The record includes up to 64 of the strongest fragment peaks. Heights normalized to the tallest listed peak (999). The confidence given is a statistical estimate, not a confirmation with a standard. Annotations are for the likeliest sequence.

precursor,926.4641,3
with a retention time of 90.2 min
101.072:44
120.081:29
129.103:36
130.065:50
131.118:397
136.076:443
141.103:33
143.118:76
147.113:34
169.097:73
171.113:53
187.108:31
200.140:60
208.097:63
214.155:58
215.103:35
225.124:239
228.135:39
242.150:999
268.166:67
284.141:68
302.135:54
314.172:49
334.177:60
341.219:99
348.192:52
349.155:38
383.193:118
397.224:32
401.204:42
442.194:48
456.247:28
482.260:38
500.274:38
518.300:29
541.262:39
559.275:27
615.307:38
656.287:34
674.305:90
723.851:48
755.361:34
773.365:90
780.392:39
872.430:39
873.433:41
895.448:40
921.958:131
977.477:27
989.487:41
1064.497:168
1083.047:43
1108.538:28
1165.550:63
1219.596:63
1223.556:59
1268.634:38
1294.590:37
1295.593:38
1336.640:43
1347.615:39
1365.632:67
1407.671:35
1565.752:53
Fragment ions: 349.155 is y(3) +C[Carbamidomethyl]LG; 773.365 is y(7); 1064.497 is y(10) +PGH; 1165.550 is y(11) +T; 1294.590 is y(12) +E; 1365.632 is y(13) +A; 1565.752 is y(15) +SL; 989.487 is y(19)++; 1268.634 is y(25)++; 242.150 is b(2) +LQ; 341.219 is b(3) +V; 456.247 is b(4) +D; 171.113 is y(2)-H2O; 755.361 is y(7)-H2O; 1347.615 is y(13)-H2O; 674.305 is y(13)-H2O++; 873.433 is y(17)-H2O++; 225.124 is b(2)-NH3; 214.155 is a(2); 169.097 is internal SV-H2O; 187.108 is internal SV; 200.140 is internal QV-CO; 215.103 is internal VD; 228.135 is internal QV; 302.135 is internal VDS; 314.172 is internal VDV; 401.204 is internal SVDV; 101.072 is imm. Q; 1295.593 is y(12) iso1
Candidate sequences:
1. LQVDSASVDVVVSLAETPGHHSSLC[Carbamidomethyl]LG: 90%
Modifications: carbamidomethylation on C25
Theoretical neutral mass: 2776.3702 Da
Mass error: +0.1 ppm
Intensity explained: 53%
Bond coverage: 11 of 26
Protein: Anamorsin homolog (Mp_5g14280, A0AAF6BI97)
Position in protein: 52-78
Taxon: Marchantia polymorpha
Peptide ends: one end was not made by the enzyme

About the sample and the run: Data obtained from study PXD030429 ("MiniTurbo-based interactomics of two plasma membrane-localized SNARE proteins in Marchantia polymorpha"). Sample source (organism): Marchantia polymorpha. Proteins were cut into peptides with trypsin. Run on Q Exactive, fragmented with HCD.